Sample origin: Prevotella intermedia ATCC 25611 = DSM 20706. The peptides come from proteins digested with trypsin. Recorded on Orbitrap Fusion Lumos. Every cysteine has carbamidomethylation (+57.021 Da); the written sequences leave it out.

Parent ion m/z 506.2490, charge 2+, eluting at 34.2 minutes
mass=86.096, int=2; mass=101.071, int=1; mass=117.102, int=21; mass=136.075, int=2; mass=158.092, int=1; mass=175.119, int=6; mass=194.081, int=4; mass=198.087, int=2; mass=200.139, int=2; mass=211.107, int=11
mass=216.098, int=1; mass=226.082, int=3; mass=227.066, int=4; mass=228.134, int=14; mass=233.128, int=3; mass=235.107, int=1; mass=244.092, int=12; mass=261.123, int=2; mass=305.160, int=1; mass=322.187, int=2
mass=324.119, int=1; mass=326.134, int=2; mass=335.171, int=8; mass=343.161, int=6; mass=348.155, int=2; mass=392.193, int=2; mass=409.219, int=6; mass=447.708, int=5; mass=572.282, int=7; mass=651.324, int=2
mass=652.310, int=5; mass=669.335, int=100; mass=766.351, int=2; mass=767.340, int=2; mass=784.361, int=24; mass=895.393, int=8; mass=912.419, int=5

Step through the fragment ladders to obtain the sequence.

A precursor at m/z 506.2490 with charge 2+ means a neutral mass of 1010.483 Da.

For the y series, read from the C-terminus and start from water plus a proton (19.018):
y1 175.119: +156.101 = R
y2 322.187: +147.068 = F
y3 409.219: +87.032 = S
y4 572.282: +163.063 = Y
y5 669.335: +97.053 = P
y6 784.361: +115.026 = D
y7 912.419: +128.058 = Q
From: last y ion; to: whole peptide (MH+); difference: 99.07 = V

b ladder (N-terminus first), start = proton (1.007):
b2 228.134: +227.127 = a mass that would fit A + R, or L/I + N, or Q + V
b3 343.161: +115.027 = D

The matched peptide reads VQDPYSFR and has a calculated mass of 1010.482 Da.

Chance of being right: 99%
Assigned peaks: 175.119 = y1; 322.187 = y2; 409.219 = y3; 572.282 = y4; 669.335 = y5; 335.171 = y5^2; 784.361 = y6; 912.419 = y7; 228.134 = b2; 343.161 = b3; 158.092 = y1-NH3; 305.160 = y2-NH3; 392.193 = y3-NH3; 651.324 = y5-H2O; 652.310 = y5-NH3; 766.351 = y6-H2O; 767.340 = y6-NH3; 895.393 = y7-NH3; 447.708 = y7-H2O^2; 211.107 = b2-NH3; 326.134 = b3-NH3; 200.139 = a2; 216.098 = int QD-CO; 233.128 = int PY-CO; 235.107 = int SF; 244.092 = int QD; 261.123 = int PY; 348.155 = int PYS; 101.071 = immonium Q; 136.075 = immonium Y